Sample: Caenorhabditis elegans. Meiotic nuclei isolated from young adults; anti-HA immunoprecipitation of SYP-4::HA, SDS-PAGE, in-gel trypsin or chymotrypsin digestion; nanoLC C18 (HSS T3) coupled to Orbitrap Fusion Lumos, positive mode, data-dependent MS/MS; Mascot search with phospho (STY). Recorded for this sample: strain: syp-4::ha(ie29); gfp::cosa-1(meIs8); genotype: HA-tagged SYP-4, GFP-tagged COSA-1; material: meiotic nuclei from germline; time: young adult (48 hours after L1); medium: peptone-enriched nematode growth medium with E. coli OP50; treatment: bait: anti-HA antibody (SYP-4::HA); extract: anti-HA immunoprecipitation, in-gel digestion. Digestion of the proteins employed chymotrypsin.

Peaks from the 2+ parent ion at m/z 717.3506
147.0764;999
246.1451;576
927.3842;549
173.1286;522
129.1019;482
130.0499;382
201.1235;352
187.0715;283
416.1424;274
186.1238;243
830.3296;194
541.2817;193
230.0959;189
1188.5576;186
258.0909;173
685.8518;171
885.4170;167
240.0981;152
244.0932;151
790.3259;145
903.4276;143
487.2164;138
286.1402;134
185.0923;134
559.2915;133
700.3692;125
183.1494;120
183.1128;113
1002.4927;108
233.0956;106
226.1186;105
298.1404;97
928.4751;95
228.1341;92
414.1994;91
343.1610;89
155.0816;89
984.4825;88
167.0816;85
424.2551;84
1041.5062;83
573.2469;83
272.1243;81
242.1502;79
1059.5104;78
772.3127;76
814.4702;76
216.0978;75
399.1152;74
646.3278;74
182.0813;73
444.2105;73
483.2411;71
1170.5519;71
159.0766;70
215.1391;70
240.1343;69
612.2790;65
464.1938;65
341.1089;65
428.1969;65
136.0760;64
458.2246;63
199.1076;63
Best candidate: EMGKISAEGVGEVQ
Match confidence: near certain, 99%
Calculated monoisotopic mass: 1432.6868 Da | Mass error: -0.1 ppm | Matched intensity: 38% | Backbone bonds with an ion: 7 of 13 | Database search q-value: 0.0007 | Organism: Caenorhabditis elegans | Cleavage: one end was not made by the enzyme | Order not fixed by the main ion series: E1-I5, A7-G9
Peak annotations: 147.08 (y1); 246.15 (y2); 130.05 (y1-17); 541.28 (b5-18); 1188.56 (b12); 885.42 (b9-18); 903.43 (b9); 286.14 (int EGV); 559.29 (b5); 1002.49 (b10); 233.10 (a2); 228.13 (y2-18); 414.20 (y4-18); 343.16 (int EGVG); 984.48 (b10-18); 1041.51 (b11-18); 1059.51 (b11); 646.33 (b6); 1170.55 (b12-18); 428.20 (b4-18)